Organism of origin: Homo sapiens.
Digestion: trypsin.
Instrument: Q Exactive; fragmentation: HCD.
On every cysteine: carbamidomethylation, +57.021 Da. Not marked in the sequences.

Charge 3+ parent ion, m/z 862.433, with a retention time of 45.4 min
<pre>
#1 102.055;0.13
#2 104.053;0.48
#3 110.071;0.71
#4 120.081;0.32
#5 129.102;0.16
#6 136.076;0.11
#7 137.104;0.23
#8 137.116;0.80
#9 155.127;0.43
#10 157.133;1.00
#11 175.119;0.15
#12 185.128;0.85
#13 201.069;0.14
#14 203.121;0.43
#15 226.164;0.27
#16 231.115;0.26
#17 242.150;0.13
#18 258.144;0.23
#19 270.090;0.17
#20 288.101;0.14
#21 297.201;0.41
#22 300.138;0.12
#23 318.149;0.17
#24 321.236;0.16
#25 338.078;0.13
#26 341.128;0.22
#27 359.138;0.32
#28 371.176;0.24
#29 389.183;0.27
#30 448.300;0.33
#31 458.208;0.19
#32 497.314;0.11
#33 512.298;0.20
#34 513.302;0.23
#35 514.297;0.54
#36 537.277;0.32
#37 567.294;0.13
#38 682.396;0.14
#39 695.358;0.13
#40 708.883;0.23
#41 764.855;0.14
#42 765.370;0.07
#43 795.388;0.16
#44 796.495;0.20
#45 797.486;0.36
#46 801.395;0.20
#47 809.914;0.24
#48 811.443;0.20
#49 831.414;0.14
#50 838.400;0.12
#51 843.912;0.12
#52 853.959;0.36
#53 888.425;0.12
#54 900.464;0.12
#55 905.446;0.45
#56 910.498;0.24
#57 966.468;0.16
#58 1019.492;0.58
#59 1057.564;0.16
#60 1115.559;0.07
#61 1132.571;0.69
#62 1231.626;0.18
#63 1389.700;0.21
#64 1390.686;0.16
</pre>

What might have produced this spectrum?
AIMSDK[Label:13C(6)15N(2)]FVTSTSDHFVEGQTVAAK[Label:13C(6)15N(2)]
Conf.: high

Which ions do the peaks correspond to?
155.127 y1; 226.164 y2; 297.201 y3; 497.314 y5; 682.396 y7; 811.443 y8; 910.498 y9; 1057.564 y10; 966.468 y18(2+); 185.128 b2; 801.395 b7; 900.464 b8; 764.855 b14(2+); 838.400 b15(2+); 137.116 y1-H2O; 157.133 a2; 242.150 internal VAA; 102.055 E immonium; 104.053 M immonium; 110.071 H immonium; 120.081 F immonium

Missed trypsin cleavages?
It has none.

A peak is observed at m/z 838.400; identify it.
m/z 838.400 is assigned as b15(2+), that is, the first 15 residues (AIMSDKFVTSTSDHF), charge 2+.